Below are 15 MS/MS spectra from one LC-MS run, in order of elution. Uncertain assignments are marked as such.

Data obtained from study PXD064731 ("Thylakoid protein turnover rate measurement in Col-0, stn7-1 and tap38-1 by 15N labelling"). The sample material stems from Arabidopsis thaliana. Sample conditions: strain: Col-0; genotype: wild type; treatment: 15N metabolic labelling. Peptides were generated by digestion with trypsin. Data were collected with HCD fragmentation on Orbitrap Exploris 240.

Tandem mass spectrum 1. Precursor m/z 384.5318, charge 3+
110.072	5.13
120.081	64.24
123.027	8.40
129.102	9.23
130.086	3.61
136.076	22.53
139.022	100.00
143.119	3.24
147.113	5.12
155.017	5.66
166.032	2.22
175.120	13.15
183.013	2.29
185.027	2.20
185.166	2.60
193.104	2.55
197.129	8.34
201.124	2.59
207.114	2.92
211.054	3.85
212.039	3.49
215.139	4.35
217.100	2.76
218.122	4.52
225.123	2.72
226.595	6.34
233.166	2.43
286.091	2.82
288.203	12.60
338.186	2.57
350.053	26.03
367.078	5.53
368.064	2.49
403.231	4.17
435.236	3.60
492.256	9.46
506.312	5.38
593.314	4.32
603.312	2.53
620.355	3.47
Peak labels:
mz,ion
175.120,y1
338.186,y2
435.236,y3
218.122,y3++
492.256,y4
593.314,y5
225.123,b2-H2O
215.139,a2
136.076,imm(Y)
Proposed peptide: EISDITGPYR isolated at M+1 (0.75) or something else (0.25)
Measured neutral mass: 1150.574 Da (M+1 peak)

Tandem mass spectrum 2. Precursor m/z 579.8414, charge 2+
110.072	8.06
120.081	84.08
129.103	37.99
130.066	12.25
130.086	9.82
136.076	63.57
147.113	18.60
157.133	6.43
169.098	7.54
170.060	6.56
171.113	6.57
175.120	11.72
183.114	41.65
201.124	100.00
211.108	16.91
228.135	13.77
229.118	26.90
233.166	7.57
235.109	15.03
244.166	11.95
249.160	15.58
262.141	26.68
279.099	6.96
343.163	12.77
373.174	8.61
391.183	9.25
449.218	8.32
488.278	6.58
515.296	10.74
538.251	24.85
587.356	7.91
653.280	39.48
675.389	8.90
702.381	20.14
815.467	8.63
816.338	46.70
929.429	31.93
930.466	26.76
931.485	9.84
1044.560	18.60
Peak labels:
mz,ion
147.113,y1
449.218,y4
675.389,y6
171.113,b2
228.135,b3
129.103,y1-H2O
130.086,y1-NH3
201.124,y2-NH3
Proposed peptide: IGGAAIIIC(+57.02)AAK isolated at M+1 (0.75) or something else (0.25)
Measured neutral mass: 1157.668 Da (M+1 peak)

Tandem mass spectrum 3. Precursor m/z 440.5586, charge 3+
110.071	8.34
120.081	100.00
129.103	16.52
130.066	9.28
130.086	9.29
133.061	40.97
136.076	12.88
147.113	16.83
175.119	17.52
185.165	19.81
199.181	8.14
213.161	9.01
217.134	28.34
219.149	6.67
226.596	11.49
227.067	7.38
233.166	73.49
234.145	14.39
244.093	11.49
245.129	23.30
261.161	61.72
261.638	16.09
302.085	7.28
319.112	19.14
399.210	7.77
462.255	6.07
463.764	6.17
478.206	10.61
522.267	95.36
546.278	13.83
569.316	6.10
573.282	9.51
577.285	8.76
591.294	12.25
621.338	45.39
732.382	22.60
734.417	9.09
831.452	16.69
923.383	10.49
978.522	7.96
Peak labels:
mz,ion
175.119,y1
399.210,y3
546.278,y4
732.382,y6
831.452,y7
978.522,y8
244.093,b2
227.067,b2-NH3
110.071,imm(H)
120.081,imm(F)
Proposed peptide: DQPFVSVFSHR isolated at M+1 (0.99)
Molecular formula: C60H87N17O17 | Intensity explained: 25% | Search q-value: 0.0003 | Measured neutral mass: 1318.654 Da (M+1 peak)

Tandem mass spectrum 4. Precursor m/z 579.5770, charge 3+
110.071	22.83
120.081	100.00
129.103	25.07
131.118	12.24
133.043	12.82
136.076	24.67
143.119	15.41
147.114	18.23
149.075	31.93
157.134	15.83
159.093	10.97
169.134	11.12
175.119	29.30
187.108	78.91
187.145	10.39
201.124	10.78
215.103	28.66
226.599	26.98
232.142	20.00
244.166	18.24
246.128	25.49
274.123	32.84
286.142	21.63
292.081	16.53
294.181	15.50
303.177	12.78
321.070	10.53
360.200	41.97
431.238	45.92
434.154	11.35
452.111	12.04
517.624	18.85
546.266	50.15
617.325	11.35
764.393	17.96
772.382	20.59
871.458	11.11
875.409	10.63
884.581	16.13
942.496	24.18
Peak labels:
mz,ion
175.119,y1
232.142,y2
303.177,y3
360.200,y4
431.238,y5
292.081,b2
452.111,b3
434.154,int. C(+57.02)C(+57.02)L
120.081,imm(F)
133.043,imm(C(cam))
Proposed peptide: MC(+57.02)C(+57.02)LFINDLDAGAGR, carrying an aluminium ion in place of three protons (+23.958 Da) at an undetermined site (0.90)
Measured neutral mass: 1735.709 Da

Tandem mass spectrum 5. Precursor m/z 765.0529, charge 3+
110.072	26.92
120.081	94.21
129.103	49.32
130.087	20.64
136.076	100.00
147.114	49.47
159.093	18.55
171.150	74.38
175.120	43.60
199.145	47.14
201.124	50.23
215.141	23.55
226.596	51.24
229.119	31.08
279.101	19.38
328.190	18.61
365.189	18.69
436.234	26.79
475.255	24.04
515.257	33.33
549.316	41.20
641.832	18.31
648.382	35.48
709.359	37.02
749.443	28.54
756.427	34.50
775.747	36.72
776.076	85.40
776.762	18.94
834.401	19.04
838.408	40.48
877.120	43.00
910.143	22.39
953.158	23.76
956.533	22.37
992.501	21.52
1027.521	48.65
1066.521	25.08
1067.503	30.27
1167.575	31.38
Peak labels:
mz,ion
147.114,y1
475.255,y4
709.359,y6
838.408,y7
1066.521,y9
1167.575,y10
436.234,b5
549.316,b6
648.382,b7
749.443,b8
1027.521,b10
129.103,y1-H2O
130.087,y1-NH3
201.124,int. VT
229.119,int. DL
279.101,int. YD
110.072,imm(H)
120.081,imm(F)
136.076,imm(Y)
Proposed peptide: GAHGIIVTYDVTDLESFNN(+0.98)VK (0.60) or GAHGIIVTYDVTDLESFN(+0.98)NVK (0.35)
Same sequence; the site is what is uncertain.
Measured neutral mass: 2292.137 Da

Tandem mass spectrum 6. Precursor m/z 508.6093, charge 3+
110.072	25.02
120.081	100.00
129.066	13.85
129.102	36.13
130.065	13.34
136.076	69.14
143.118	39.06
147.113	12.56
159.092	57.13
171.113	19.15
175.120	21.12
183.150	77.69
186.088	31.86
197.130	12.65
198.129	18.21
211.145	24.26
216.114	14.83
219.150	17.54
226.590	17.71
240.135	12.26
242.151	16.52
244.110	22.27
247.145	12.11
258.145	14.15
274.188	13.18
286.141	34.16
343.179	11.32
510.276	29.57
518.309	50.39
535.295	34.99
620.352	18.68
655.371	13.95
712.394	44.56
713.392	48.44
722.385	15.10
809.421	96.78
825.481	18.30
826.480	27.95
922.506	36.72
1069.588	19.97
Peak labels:
mz,ion
175.120,y1
518.309,y4
655.371,y5
712.394,y6
825.481,y7
286.141,b3
258.145,a3
242.151,int. GIA
343.179,int. VGW
110.072,imm(H)
120.081,imm(F)
159.092,imm(W)
Proposed peptide: DGIAVGWLGHPVFR (0.90)
Molecular formula: C72H106N20O17 | Intensity explained: 34% | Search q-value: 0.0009 | Organism: Arabidopsis thaliana | Measured neutral mass: 1522.806 Da | Peptide ends: one end was not made by the enzyme

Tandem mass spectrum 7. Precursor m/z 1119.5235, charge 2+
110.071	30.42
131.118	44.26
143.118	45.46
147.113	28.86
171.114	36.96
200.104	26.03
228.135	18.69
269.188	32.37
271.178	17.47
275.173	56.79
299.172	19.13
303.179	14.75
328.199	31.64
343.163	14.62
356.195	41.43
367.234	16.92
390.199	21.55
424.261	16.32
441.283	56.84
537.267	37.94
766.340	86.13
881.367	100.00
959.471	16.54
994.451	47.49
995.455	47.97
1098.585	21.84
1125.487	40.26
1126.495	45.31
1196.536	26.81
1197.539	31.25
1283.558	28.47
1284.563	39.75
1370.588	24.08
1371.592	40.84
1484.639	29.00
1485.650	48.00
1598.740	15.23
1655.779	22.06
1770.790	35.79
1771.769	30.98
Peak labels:
mz,ion
147.113,y1
275.173,y3
390.199,y4
537.267,y5
766.340,y8
881.367,y9
994.451,y10
1125.487,y11
1196.536,y12
1283.558,y13
1370.588,y14
1484.639,y15
171.114,b2
299.172,b4
356.195,b5
143.118,a2
271.178,a4
328.199,a5
228.135,int. LN
343.163,int. GGLN(+0.98)
995.455,y10 isotope
1126.495,y11 isotope
1197.539,y12 isotope
1284.563,y13 isotope
1485.650,y15 isotope
Proposed peptide: GLAGGLN(+0.98)GLNSSAMIDGGDFDGAK (0.95)
Molecular formula: C93H148N26O36S | Intensity explained: 70% | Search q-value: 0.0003 | Measured neutral mass: 2237.032 Da

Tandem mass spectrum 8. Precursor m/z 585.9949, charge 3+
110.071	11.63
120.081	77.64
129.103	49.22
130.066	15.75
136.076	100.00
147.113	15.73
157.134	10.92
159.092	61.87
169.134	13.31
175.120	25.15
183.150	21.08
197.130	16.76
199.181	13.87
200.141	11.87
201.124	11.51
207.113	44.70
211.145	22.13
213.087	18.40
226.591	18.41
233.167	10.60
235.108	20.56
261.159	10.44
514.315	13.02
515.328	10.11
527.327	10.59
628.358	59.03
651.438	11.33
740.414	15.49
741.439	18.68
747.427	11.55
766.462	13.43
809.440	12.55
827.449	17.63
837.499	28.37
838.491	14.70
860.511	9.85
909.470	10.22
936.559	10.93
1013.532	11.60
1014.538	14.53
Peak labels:
mz,ion
175.120,y1
628.358,y5
741.439,y6
1014.538,y8
514.315,b4
740.414,b6
827.449,b7
1013.532,b8
809.440,b7-H2O
159.092,imm(W)
Proposed peptide: RILMPESWIGWPLR isolated at M+2 (0.90)
Molecular formula: C83H128N22O18S | Intensity explained: 28% | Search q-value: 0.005 | Organism: Arabidopsis thaliana | Measured neutral mass: 1754.963 Da (M+2 peak)

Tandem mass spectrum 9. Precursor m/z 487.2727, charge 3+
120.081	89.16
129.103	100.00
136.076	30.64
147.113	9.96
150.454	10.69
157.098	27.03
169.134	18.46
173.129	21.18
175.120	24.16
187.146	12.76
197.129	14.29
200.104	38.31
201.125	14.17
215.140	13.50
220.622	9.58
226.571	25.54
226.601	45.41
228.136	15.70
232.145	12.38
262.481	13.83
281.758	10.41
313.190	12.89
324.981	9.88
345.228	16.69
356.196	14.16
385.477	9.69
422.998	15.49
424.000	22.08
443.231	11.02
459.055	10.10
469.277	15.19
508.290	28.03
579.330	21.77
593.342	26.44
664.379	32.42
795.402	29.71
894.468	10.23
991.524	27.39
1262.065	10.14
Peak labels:
mz,ion
175.120,y1
232.145,y2
345.228,y3
508.290,y4
579.330,y5
795.402,y7
894.468,y8
991.524,y9
157.098,b1
228.136,b2
356.196,b3
469.277,b4
129.103,a1
169.134,int. PV-CO
197.129,int. PV
200.104,int. AQ
313.190,int. AQI
136.076,imm(Y)
Proposed peptide: (+43.01)-IAQIPVSEAYLGR (0.85) or something else (0.15)
Molecular formula: C65H106N18O20 | Intensity explained: 52% | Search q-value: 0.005 | Organism: Arabidopsis thaliana | Measured neutral mass: 1458.796 Da

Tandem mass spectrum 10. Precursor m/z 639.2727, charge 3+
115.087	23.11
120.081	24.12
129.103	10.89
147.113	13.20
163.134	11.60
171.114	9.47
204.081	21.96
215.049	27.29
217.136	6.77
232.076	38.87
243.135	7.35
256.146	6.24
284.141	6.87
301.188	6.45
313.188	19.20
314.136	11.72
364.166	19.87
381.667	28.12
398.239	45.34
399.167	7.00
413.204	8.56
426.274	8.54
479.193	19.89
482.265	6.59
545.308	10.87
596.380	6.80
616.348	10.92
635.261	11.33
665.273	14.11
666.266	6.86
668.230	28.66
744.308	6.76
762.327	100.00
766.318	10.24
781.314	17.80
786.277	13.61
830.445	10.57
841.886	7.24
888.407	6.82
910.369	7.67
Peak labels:
mz,ion
147.113,y1
364.166,y3
479.193,y4
665.273,y5
762.327,y6
381.667,y6++
232.076,b2
668.230,b6
781.314,b7
129.103,y1-H2O
744.308,y6-H2O
204.081,a2
243.135,int. LE
256.146,int. PW-CO
284.141,int. PW
399.167,int. PWD
Proposed peptide: AC(+57.02)PTDVLEMIPWDGC(+57.02)K with an aluminium ion in place of three protons (+23.958 Da) (unlocalised) (0.90)
Organism: Arabidopsis thaliana | Measured neutral mass: 1914.796 Da

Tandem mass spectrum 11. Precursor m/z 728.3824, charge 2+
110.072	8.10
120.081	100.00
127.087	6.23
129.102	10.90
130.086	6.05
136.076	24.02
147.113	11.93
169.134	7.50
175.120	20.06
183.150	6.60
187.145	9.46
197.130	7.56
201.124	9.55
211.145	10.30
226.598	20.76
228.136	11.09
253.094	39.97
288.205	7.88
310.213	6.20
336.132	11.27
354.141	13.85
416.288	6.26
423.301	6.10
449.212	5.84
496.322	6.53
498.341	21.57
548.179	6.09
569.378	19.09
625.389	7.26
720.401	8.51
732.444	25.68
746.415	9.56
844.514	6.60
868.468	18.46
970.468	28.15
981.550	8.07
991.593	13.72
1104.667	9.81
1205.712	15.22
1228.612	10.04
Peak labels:
mz,ion
175.120,y1
288.205,y2
868.468,y7
981.550,y8
1228.612,y10
228.136,b2
110.072,imm(H)
Proposed peptide: LNSC(+57.02)LSNELHLR (0.75) or something else (0.25)
Measured neutral mass: 1454.750 Da

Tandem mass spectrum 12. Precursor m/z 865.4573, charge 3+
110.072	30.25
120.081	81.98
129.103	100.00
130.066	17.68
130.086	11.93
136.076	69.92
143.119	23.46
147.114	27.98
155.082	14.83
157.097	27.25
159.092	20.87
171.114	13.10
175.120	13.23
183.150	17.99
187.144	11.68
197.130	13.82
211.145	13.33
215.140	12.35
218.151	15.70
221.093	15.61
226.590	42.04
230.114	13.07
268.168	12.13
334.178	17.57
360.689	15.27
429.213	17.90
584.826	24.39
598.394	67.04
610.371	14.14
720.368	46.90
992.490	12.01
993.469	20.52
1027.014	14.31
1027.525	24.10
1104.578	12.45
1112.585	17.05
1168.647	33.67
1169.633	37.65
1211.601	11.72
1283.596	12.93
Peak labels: -
Proposed peptide: no reliable match
Measured neutral mass: 2593.350 Da

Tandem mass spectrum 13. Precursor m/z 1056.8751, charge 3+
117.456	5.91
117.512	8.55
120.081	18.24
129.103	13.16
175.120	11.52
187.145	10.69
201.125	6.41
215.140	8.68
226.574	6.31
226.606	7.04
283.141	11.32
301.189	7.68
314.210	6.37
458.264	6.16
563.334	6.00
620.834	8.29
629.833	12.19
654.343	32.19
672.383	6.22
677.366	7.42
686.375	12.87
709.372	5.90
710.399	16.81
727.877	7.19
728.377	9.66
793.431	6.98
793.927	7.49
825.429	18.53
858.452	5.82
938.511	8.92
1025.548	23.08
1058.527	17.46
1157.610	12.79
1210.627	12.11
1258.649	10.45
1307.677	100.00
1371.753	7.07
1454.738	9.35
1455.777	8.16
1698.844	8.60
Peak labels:
mz,ion
175.120,y1
563.334,y5
710.399,y6
825.429,y7
938.511,y8
1025.548,y9
1210.627,y11
1307.677,y12
654.343,y12++
1454.738,y13
727.877,y13++
1698.844,y15
458.264,b4
1058.527,b9
1157.610,b10
1258.649,b11
629.833,b11++
1371.753,b12
686.375,b12++
793.431,b14++
620.834,b11-H2O++
677.366,b12-H2O++
187.145,int. TL-CO
201.125,int. VT
215.140,int. TL
283.141,int. PGQ
314.210,int. IVT
120.081,imm(F)
728.377,y13++ isotope
793.927,b14++ isotope
Proposed peptide: TDKIKDEDIVTLVDQ(+0.98)FPGQSIDFFGALR (0.60) or TDKIKDEDIVTLVDQFPGQSIDFFGALR isolated at M+1 (0.40)
The 1 Da shift has two readings: isotope or deamidation.
Measured neutral mass: 3167.603 Da

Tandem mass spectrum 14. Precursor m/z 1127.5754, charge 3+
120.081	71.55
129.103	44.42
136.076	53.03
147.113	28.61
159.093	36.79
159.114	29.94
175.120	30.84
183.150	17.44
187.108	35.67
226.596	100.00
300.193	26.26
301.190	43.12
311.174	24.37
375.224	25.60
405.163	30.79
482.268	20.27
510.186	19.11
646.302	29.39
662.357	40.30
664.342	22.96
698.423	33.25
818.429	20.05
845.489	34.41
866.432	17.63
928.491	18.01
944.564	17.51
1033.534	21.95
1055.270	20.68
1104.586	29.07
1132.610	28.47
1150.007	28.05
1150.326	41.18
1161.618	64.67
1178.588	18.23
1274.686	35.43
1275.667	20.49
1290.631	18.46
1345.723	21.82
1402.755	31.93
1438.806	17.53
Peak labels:
mz,ion
147.113,y1
375.224,y3
1033.534,y9
1132.610,y10
187.108,b2
300.193,b3
129.103,y1-H2O
482.268,b5-H2O
159.114,a2
120.081,imm(F)
159.093,imm(W)
Proposed peptide: SVLAEAVNMDGASLDKFIEQQVTNSGWIVEK isolated at M+2 (0.55) or something else (0.45)
Measured neutral mass: 3379.704 Da (M+2 peak)

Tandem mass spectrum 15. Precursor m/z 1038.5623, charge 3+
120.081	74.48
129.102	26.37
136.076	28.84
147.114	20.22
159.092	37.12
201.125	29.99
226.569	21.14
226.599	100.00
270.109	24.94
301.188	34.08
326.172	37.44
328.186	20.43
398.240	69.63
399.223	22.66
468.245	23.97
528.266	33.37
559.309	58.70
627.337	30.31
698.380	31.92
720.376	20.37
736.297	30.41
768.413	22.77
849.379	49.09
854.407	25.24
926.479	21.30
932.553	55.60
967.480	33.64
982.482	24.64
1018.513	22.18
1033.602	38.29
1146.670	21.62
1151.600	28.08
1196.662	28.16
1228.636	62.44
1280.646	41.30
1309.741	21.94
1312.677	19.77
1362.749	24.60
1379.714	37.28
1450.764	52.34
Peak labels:
mz,ion
147.114,y1
932.553,y8
1033.602,y9
1146.670,y10
1362.749,y12
1312.677,b14
129.102,y1-H2O
136.076,imm(Y)
Proposed peptide: GELSATAVNAPMVAPEVLSELTPYIVLAEK isolated at M+1 (0.60) or something else (0.40)
Measured neutral mass: 3112.665 Da (M+1 peak)